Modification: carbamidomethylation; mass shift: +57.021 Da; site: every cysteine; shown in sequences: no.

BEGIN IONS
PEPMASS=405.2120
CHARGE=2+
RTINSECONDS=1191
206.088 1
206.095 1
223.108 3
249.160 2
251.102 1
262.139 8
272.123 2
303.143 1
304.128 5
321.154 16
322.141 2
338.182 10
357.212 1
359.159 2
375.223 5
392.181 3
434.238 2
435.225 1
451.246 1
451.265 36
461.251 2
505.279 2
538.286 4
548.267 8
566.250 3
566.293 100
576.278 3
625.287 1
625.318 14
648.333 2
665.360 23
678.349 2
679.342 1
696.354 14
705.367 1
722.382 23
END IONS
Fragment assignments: y_2 +YR (338.182), y_3 +I (451.265), y_4 +D (566.293), y_5 +V (665.360), y_6 +G (722.382), b_4 (359.159), y_2-NH3 (321.154), y_3-NH3 (434.238), y_5-NH3 (648.333), int. GVD (272.123), int. DIY (392.181)
Potential peptides: {"SGVDIYR": 0.99}
Formula: C35H56N10O12
Theoretical neutral mass: 808.4079 Da
Precursor mass error: +1.9 ppm
Source protein: DNA-directed RNA polymerase subunit beta (rpoB, B8GZW7)
Taxon: Caulobacter vibrioides
Measured neutral mass: 808.409 Da
Residues whose order the peaks leave open: Y6-R7

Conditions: The sample was sourced from Caulobacter vibrioides NA1000. Conditions of this sample: strain: NA1000; medium: PYE. Digestion of the proteins employed trypsin. Instrument = timsTOF Pro.